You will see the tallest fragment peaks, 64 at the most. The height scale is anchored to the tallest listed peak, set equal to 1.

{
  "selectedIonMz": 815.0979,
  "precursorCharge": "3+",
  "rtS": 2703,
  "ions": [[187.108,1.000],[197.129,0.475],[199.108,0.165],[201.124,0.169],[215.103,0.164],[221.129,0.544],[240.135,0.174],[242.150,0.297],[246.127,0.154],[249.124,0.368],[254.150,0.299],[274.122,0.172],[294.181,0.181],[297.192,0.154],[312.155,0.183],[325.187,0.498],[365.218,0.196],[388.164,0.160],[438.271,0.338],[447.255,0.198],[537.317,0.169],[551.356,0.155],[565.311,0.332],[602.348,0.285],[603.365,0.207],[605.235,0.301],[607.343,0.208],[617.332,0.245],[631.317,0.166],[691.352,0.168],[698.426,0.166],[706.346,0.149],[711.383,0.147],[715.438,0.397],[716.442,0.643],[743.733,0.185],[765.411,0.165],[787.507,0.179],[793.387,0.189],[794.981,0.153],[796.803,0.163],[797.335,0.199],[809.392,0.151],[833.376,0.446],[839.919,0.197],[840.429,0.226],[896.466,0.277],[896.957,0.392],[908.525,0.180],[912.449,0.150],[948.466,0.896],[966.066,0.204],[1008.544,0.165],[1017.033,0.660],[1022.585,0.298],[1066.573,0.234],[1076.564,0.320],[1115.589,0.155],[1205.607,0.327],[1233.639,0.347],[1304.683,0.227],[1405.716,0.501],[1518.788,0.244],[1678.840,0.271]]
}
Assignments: 294.181 y2 +FK, 365.218 y3 +A, 607.343 y5 +IE, 948.466 y8 +PED, 1076.564 y9 +K, 1205.607 y10 +E, 1304.683 y11 +V, 1405.716 y12 +T, 1518.788 y13 +I, 1678.840 y14 +C[+57.0215], 839.919 y14++, 896.466 y15++ +I, 1017.033 y18++ +GAI, 1066.573 y19++ +V, 711.383 y19+++, 743.733 y20+++ +P, 215.103 b2 +DV, 312.155 b3 +P, 187.108 a2, 242.150 internal GAI, 254.150 internal PVG, 325.187 internal PVGA, 438.271 internal PVGAI, 551.356 internal PVGAII
Possible peptides:
1) DVPVGAIIC[+57.0215]ITVEKPEDIEAFK (99%)
Elemental formula: C110H179N25O35S; Calculated monoisotopic mass: 2442.2716 Da; Error: +0.1 ppm; Matched intensity: 45%; Bond coverage: 14 of 21; Precursor neutral mass: 2442.272 Da

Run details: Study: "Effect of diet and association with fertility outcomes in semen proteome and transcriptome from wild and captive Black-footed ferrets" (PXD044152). The biological material was derived from Mustela nigripes. The sample: material: semen (pooled by diet group); method: C18 nanoLC 60 min, Orbitrap Exploris 480, data-dependent acquisition. Peptides were produced with trypsin as the protease.